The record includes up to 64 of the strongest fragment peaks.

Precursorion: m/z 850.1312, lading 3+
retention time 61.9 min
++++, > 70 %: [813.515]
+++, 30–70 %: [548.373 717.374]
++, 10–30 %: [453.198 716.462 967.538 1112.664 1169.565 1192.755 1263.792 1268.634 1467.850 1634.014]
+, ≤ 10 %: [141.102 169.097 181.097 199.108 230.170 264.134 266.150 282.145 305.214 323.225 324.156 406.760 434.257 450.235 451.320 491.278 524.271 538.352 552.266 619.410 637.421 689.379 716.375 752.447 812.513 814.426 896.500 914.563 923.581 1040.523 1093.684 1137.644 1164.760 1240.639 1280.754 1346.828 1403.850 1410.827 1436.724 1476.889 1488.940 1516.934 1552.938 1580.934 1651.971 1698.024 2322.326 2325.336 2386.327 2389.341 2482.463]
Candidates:
1) (tmtpro)-EGPEPPEEVPAPTTPPAPK(tmtpro) | 99%
Modifications: a TMTpro tag on the N-terminus and a TMTpro tag on K19; Calculated monoisotopic mass: 2547.3718 Da; Precursor error: +0.0 ppm; Explained intensity: 64%; Precursor neutral mass: 2547.372 Da
Explained peaks:
mz,ion
451.320,y1
548.373,y2
619.410,y3
716.462,y4
813.515,y5
914.563,y6
1112.664,y8
1280.754,y10
434.257,b1
491.278,b2
717.374,b4
814.426,b5
1040.523,b7
1169.565,b8
1268.634,b9
1436.724,b11
689.379,a4
1240.639,a9
141.102,int. PA-CO
169.097,int. PA
181.097,int. PT-H2O
199.108,int. PT
266.150,int. PAP
324.156,int. PEP
453.198,int. EPPE
552.266,int. PPEEV
305.214,intact tag
Further peaks fit a co-eluting peptide: (tmtpro)-K(tmtpro)ADIGVAM(ox)GIAGSDVSK(tmtpro) [z=3] - y2 538.352, y3 637.421, y4 752.447, y6 896.500, b3 923.581, y7 967.538, b5 1093.684, y9 1137.644, b6 1192.755, b7 1263.792, b8 1410.827, b9 1467.850, b10 1580.934, b11 1651.971

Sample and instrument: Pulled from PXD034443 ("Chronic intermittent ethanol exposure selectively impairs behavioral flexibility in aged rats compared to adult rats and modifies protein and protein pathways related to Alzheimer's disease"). This sample is of Rattus norvegicus origin. The sample: material: hippocampus; time: aged (70 weeks old at start); tmt mix: ethanol gavage and water gavage rats; fraction: 12. Proteins were proteolysed with trypsin. Measured on Q Exactive HF.